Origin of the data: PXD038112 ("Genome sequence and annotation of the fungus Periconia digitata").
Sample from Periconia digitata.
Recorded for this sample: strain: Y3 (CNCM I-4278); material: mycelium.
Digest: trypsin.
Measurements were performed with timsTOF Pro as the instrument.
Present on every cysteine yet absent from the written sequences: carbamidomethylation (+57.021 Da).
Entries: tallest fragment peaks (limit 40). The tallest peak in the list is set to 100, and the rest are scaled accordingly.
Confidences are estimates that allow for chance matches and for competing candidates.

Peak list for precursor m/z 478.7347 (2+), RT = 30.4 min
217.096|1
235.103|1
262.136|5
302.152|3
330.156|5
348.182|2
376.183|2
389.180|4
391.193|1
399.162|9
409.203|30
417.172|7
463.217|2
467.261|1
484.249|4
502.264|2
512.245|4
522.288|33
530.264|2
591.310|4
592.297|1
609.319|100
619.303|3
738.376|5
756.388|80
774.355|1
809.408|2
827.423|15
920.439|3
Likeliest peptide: AFESLFGSV (99%)
Molecular formula: C45H65N9O14
Calculated mass: 955.4651 Da
Share of listed intensity explained: 56%
Bonds covered: 5 of 8
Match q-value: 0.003
Peak labels:
262.136,y3
391.193,y4-H2O
409.203,y4
417.172,b4-H2O
522.288,y5
530.264,b5-H2O
591.310,y6-H2O
609.319,y6
738.376,y7